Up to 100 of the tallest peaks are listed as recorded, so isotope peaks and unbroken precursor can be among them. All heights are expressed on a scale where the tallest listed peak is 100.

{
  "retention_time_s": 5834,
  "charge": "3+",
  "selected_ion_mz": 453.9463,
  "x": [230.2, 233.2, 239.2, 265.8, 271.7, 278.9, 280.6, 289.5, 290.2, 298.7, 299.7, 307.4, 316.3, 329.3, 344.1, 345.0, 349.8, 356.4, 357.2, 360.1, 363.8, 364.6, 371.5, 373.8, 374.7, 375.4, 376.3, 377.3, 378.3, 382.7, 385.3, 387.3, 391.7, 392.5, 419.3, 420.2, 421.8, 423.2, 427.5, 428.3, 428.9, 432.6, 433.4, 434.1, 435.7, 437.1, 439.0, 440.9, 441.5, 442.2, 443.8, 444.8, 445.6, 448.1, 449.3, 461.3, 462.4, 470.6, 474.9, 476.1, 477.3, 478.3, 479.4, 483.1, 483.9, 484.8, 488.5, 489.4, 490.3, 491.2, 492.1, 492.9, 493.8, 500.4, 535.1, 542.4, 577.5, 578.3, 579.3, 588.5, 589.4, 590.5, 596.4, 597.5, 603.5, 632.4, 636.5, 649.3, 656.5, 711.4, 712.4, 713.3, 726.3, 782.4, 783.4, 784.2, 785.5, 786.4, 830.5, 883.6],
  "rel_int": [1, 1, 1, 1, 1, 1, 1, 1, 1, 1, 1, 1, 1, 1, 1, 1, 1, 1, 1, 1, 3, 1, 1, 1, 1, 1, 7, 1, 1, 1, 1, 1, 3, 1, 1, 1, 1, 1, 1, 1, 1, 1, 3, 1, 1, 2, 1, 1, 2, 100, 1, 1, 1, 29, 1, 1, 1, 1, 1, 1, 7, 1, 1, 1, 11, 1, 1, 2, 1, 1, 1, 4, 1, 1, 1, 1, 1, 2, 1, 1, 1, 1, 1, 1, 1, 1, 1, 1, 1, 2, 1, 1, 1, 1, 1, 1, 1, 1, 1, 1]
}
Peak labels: 376.3 [y1] | 477.3 [y2] | 578.3 [y3] | 391.7 [b6²⁺] | 442.2 [b7²⁺] | 492.9 [b8²⁺] | 433.4 [b7-H2O²⁺] | 483.9 [b8-H2O²⁺] | 448.1 [p-H2O³⁺] | 377.3 [y1 iso1] | 478.3 [y2 iso1] | 579.3 [y3 iso1]
Potential peptides:
1) [TMT6plex]-VPGIDATTK[TMT6plex] | 0.99
Modifications: a TMT 6/10/11-plex tag on the N-terminus and a TMT 6/10/11-plex tag on K9 | Formula: C55[13C]8H108N12[15N]2O18 | Share of listed intensity explained: 79% | Protein match: Neuroblast differentiation-associated protein AHNAK (AHNAK, Q09666) | Species: Homo sapiens | Neutral mass: 1358.817 Da

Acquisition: Biological source: Homo sapiens. Protease for the digest: trypsin. Instrument: Orbitrap Fusion, CID. Fragment masses are of low resolution, good to about 0.5 m/z.